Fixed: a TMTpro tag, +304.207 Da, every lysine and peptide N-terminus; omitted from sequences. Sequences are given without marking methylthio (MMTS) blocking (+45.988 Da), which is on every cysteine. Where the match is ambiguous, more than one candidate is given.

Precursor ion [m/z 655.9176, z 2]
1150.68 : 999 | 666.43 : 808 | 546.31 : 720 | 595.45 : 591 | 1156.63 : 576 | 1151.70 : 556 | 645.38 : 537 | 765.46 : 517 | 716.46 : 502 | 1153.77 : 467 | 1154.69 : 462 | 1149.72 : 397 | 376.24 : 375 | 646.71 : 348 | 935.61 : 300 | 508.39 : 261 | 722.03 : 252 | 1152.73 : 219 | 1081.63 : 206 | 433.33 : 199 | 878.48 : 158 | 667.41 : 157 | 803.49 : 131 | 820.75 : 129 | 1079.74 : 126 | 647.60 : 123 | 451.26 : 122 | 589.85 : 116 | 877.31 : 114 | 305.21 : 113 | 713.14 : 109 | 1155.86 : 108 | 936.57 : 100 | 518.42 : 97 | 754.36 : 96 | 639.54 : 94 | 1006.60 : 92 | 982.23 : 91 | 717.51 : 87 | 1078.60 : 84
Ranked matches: {"AGLVASGK": 0.99}
PTMs: only the fixed ones; Formula: C46[13C]14H105N11[15N]4O16; Mass error: -0.6 ppm; Bonds covered: 7 of 7; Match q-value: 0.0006; Observed mass: 1309.821 Da; Order taken from the database: none
Labelled peaks:
| m/z | ion |
|---|---|
| 451.26 | y1 +K |
| 508.39 | y2 +G |
| 595.45 | y3 +S |
| 666.43 | y4 +A |
| 765.46 | y5 +V |
| 878.48 | y6 +L |
| 935.61 | y7 +G |
| 376.24 | b1 +A |
| 546.31 | b3 +GL |
| 645.38 | b4 +V |
| 716.46 | b5 +A |
| 803.49 | b6 +S |
| 518.42 | a3 |
| 433.33 | b2 or y1-H2O |
| 646.71 | precursor-H2O 2+ |
| 667.41 | y4 isotope |
| 717.51 | b5 isotope |
| 936.57 | y7 isotope |

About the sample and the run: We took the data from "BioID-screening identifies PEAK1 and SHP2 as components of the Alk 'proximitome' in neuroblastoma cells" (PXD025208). Derived from Homo sapiens. The sample: strain: neuroblastoma cell line expressing inducible ALK-BirA*; material: cells; extract: streptavidin pull-down of biotinylated proteins. The proteins were cleaved with trypsin. Instrument and fragmentation method: Orbitrap Fusion Lumos, CID. The fragment scans are low resolution (about ±0.5 m/z).